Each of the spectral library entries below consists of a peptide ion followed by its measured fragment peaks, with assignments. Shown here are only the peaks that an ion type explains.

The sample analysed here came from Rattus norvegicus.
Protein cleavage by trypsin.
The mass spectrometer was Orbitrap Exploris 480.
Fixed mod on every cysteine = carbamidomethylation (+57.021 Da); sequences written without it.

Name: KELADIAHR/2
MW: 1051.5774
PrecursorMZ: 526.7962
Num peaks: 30
157.134 3 internal LA-CO
175.119 48 y1
185.128 3 internal LA
209.103 3 internal AH
213.123 7 b4-NH3(2+)
215.139 4 internal EL-CO
230.150 3 a2
240.134 35 b2-H2O
243.134 2 internal EL
258.145 16 b2
300.155 2 internal LAD
312.178 6 y2
343.233 2 a3
353.218 8 b3-H2O
371.229 7 b3
383.215 14 y3
398.228 3 y7(2+)
414.268 2 a4
442.266 3 b4
453.744 4 y8-H2O(2+)
462.750 3 y8(2+)
496.299 42 y4
517.791 4 precursor-H2O(2+)
518.283 19 precursor-NH3(2+)
557.292 5 b5
611.327 29 y5
670.376 2 b6
682.363 55 y6
795.447 100 y7
924.492 76 y8
Match confidence: confident

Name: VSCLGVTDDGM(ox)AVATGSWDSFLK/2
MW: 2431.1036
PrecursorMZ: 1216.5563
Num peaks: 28
120.081 12 imm. F
129.102 36 y1-H2O
133.043 36 imm. C(cam)
147.113 25 y1
159.091 9 imm. W
329.127 52 b3-H2O
331.143 15 internal CLG
347.138 33 b3
361.152 9 internal SCL
418.177 12 internal SCLG
494.297 25 y4
517.243 32 b5
609.326 12 y5
616.311 18 b6
795.402 11 y6
882.432 16 y7
1040.507 43 y9
1111.546 100 y10
1210.606 39 y11
1281.649 29 y12
1421.705 31 y14-CH4SO
1485.705 16 y14
1536.731 16 y15-CH4SO
1651.750 12 y16-CH4SO
1715.749 16 y16
1752.802 43 y17-CH4SO
1816.797 30 y17
1972.913 15 y19
Match confidence: confident